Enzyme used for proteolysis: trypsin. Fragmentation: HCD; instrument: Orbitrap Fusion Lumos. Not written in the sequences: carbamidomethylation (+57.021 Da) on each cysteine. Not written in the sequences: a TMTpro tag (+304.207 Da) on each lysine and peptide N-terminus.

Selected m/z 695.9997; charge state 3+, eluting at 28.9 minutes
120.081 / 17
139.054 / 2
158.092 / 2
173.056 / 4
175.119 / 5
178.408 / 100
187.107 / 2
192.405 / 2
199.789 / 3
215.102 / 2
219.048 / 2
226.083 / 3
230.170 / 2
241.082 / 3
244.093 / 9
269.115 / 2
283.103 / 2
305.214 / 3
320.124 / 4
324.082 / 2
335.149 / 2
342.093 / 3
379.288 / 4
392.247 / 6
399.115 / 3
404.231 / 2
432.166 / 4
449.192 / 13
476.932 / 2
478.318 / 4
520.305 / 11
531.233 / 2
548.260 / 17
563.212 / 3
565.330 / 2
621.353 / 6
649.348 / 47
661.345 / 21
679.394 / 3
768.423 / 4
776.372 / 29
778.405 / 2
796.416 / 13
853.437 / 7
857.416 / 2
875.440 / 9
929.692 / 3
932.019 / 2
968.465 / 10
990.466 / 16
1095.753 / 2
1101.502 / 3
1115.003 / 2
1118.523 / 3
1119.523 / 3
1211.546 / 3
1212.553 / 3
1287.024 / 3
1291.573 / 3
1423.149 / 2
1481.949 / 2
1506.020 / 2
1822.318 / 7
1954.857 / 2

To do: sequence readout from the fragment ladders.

Precursor (3+) at m/z 695.9997: neutral mass 2084.977 Da.

y ladder as read from the C-terminus, with water plus a proton (19.018) as the base:
y1 175.119: +156.101 = R
y2 335.149: +160.030 = C(+57.02)
y3 449.192: +114.043 = N
y4 548.260: +99.068 = V
y5 661.345: +113.085 = L/I
y6 776.372: +115.027 = D
y7 875.440: +99.068 = V
y8 990.466: +115.026 = D
y9 1118.523: +128.057 = Q
Last y -> MH+ (whole peptide): 967.46 = unidentified residues

b series, read from the N-terminus, beginning at a proton (1.007):
b1 392.247: +391.240 = S with the terminal +304.21
b2 520.305: +128.058 = Q
b3 649.348: +129.043 = E
b4 796.416: +147.068 = F
b5 853.437: +57.021 = G
b6 968.465: +115.028 = D
b8 1211.546: +243.081 = a gap that could be D + Q, or E + N, or G + W

Calculated mass 2084.976 Da; matched peptide SQEFGDQDVDLVNCR. The ladders do not distinguish L from I.

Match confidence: 99%
Annotated peaks: {"y(1)": 175.119, "y(2)": 335.149, "y(3)": 449.192, "y(4)": 548.260, "y(5)": 661.345, "y(6)": 776.372, "y(7)": 875.440, "y(8)": 990.466, "y(9)": 1118.523, "b(1)": 392.247, "b(2)": 520.305, "b(3)": 649.348, "b(4)": 796.416, "b(5)": 853.437, "b(6)": 968.465, "b(8)": 1211.546, "y(1)-NH3": 158.092, "y(3)-NH3": 432.166, "y(4)-NH3": 531.233, "y(9)-NH3": 1101.502, "b(4)-H2O": 778.405, "a(3)": 621.353, "a(4)": 768.423, "internal GD": 173.056, "internal DV-CO": 187.107, "internal DV": 215.102, "internal DQ": 244.093, "internal FGD": 320.124, "F immonium": 120.081, "cleaved tag": 305.214, "y(9) iso1": 1119.523, "b(8) iso1": 1212.553}